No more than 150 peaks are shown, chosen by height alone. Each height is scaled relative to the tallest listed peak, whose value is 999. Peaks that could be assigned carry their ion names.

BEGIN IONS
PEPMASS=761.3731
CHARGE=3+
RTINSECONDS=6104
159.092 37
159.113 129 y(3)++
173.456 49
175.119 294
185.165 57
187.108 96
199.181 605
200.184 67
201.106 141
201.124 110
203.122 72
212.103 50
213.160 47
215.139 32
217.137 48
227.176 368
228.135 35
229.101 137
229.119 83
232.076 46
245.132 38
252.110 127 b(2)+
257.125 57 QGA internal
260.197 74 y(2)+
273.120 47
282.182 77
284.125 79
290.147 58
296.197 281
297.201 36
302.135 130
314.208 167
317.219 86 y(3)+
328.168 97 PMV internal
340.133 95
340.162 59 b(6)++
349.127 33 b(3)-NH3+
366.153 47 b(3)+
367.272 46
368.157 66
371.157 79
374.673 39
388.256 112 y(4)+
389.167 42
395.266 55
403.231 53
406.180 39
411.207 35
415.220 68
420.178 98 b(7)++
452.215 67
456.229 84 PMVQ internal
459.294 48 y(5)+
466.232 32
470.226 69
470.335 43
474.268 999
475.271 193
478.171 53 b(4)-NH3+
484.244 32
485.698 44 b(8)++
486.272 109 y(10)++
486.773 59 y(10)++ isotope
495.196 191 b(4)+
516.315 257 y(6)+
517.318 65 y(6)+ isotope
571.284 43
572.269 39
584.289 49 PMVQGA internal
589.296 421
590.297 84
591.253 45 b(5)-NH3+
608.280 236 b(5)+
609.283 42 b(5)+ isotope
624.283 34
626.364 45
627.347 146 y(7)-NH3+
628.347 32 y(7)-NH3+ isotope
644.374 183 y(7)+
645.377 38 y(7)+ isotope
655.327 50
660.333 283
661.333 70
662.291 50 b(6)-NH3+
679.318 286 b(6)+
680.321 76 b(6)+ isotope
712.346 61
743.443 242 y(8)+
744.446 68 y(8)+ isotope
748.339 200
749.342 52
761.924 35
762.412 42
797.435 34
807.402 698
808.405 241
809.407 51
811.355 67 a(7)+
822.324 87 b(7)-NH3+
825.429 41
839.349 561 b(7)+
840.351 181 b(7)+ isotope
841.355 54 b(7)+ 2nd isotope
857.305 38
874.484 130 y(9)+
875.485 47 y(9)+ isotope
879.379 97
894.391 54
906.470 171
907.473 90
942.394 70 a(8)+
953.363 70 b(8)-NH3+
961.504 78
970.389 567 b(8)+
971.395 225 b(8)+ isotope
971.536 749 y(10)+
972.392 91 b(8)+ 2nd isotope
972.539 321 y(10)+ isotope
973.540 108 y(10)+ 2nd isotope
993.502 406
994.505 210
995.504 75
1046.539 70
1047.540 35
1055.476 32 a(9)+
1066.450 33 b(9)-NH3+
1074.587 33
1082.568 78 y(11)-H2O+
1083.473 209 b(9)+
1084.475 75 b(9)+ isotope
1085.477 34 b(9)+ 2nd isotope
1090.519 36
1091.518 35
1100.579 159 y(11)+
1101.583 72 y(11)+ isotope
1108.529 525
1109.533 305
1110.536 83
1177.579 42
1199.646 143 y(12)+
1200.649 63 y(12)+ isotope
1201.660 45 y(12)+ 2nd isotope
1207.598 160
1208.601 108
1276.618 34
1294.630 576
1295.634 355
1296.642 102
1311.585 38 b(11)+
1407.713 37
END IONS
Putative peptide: NHNEIAC[Carbamidomethyl]MIVEPMVQGAAGIK
Reliability: 99%
Modified residues: carbamidomethylation on C7
Chemical formula: C96H160N28O30S3
Share of listed intensity explained: 40%
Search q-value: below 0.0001
Protein match: Adenosylmethionine-8-amino-7-oxononanoate aminotransferase (bioA, D5RA44)
Location: 212-232
Stretches of unproven order: N1-H2, I20-K21

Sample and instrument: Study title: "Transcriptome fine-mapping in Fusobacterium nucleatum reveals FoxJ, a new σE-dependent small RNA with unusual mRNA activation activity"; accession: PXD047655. Sample source (organism): Fusobacterium nucleatum subsp. nucleatum ATCC 23726. The sample: strain: ATCC 23726; material: cells; genome: NZ_CP028109.1. The digest was prepared with trypsin. Mass spectrometer Orbitrap Fusion, fragmentation HCD.